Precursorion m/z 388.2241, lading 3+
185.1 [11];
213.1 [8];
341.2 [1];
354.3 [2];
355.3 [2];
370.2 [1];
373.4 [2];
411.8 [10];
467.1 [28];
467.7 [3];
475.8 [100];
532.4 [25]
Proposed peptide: VLQDAYGLKR
ID confidence: very likely, 90%
Elemental formula: C52H87N15O15
Share of listed intensity explained: 97%
Bonds covered: 4 of 9
Taxon: Staphylococcus aureus
Precursor neutral mass: 1161.650 Da
Annotation: y(8)++ = 475.8; y(8)-H2O++ or y(8)-NH3++ = 467.1; y(9)++ = 532.4; a(2) = 185.1; y(7)++ = 411.8; b(2) = 213.1; y(9)+++ = 355.3; y(6)++ = 354.3; b(3) = 341.2

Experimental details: Species: Staphylococcus aureus subsp. aureus str. Newman. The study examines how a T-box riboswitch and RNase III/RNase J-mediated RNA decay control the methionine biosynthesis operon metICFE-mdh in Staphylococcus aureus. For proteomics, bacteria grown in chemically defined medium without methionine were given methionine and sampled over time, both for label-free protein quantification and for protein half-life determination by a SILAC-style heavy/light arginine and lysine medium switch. Experimental condition: strain: Newman; material: cells; medium: chemically defined medium without methionine; treatment: methionine addition after methionine deprivation; dose: 10 mM methionine. The protease here was trypsin. Expect fragment mass errors of up to 0.5 m/z.